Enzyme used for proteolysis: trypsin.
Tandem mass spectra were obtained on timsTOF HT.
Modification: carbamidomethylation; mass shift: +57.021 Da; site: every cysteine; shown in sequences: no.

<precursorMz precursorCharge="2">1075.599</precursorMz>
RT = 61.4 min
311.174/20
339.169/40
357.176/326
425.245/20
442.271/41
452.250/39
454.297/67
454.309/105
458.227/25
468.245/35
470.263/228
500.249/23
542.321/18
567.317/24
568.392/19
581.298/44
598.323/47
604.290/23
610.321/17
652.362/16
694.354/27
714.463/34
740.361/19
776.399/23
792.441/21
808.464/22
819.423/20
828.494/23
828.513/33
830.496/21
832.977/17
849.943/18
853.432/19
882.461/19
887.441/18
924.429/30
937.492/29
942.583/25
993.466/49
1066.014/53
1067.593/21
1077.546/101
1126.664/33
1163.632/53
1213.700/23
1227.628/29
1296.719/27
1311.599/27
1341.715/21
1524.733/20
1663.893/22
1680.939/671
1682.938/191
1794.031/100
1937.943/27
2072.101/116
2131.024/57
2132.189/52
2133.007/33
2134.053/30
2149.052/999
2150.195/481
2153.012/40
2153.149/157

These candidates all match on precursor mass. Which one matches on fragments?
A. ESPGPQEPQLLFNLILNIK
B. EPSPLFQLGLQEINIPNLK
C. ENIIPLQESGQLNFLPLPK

Select C (ENIIPLQESGQLNFLPLPK). Count the b and y ions that match: 1 for A, 0 for B and 13 for C.

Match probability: 99%
Labelled peaks: y4 454.297 | y6 714.463 | y7 828.494 | y10 1126.664 | y11 1213.700 | y14^2+ 792.441 | y15 1680.939 | y16 1794.031 | b3 357.176 | b4 470.263 | b5 567.317 | b7 808.464 | b8 937.492 | y15-NH3 1663.893 | b3-H2O 339.169 | b4-H2O 452.250 | a4 442.271 | parent 2150.195 | LQES internal 458.227 | PLQE internal 468.245